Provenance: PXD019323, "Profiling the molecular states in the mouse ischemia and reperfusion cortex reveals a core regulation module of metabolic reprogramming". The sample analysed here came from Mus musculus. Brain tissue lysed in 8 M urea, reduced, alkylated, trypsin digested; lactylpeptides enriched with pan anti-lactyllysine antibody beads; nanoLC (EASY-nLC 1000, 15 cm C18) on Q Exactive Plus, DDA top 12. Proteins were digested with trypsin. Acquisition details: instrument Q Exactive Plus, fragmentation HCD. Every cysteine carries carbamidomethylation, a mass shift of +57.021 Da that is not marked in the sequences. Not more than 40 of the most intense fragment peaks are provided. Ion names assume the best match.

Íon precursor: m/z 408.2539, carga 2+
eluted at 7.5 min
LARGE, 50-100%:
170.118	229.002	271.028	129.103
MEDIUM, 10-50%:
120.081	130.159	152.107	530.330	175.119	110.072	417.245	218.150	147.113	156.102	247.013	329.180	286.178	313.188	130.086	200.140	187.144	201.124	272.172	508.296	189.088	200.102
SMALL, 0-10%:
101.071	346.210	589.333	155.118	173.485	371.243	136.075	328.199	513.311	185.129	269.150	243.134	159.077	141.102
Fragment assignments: 129.103 = y1-H2O+; 530.330 = y5+; 417.245 = y4+; 218.150 = y2+; 147.113 = y1+; 329.180 = y3-NH3+; 286.178 = b2+; 130.086 = y1-NH3+; 200.140 = y2-H2O+; 201.124 = y2-NH3+; 101.071 = imm Q; 346.210 = y3+; 328.199 = y3-H2O+; 513.311 = y5-NH3+; 269.150 = b2-NH3+
Peptide: AK(hib)LAQAK - probable
PTMs: hydroxyisobutyrylation on K2
Molecular formula: C36H66N10O11
Calculated mass: 814.4913 Da
Cleavages seen: 5 of 6
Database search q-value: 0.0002
Protein: Isocitrate dehydrogenase [NADP] cytoplasmic (Idh1, O88844)
Location: 407-413
Organism: Mus musculus
Neutral mass: 814.493 Da